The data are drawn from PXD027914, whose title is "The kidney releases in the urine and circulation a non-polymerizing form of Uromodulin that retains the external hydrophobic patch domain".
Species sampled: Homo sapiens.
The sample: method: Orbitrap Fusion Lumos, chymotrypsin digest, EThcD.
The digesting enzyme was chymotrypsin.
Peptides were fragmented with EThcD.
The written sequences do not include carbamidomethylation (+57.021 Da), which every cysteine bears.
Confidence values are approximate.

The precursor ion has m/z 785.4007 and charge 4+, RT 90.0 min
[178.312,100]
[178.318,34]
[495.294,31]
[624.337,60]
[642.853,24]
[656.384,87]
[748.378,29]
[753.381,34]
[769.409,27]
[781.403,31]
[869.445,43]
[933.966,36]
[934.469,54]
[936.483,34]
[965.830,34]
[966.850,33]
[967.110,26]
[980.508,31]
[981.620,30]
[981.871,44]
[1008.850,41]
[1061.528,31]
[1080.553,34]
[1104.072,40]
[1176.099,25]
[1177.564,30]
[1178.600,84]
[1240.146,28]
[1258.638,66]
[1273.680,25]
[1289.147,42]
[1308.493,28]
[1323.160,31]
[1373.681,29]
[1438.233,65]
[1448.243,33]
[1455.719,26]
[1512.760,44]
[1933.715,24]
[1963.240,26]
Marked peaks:
z_10	1061.528
z_12 +LV	1273.680
z_20++	1080.553
z_23++ +ELN	1258.638
z_24++ +E	1323.160
z_25++ +T	1373.681
c_4	495.294
c_5 +E	624.337
c_6 +E	753.381
c_8 +LN	980.508
c_15++	869.445
c_16++ +E	933.966
c_19++ +LVQ	1104.072
c_21++ +SG	1176.099
c_22++ +K	1240.146
c_26++	1448.243
c_26+++	965.830
c_27++ +E	1512.760
c_27+++	1008.850
z_9+H	934.469
Shortlist:
#1 FTKTEELNREVATNSELVQSGKSEISEL (0.90)
Elemental formula: C133H220N36O51
Monoisotopic mass: 3137.5728 Da
Error: +0.3 ppm
Share of listed intensity explained: 48%
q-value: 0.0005
Protein's organism: Homo sapiens
Neutral mass: 3137.574 Da
Residues whose order the peaks leave open: F1-K3, L7-N8, R9-S15, L17-V18, S20-G21, S23-S26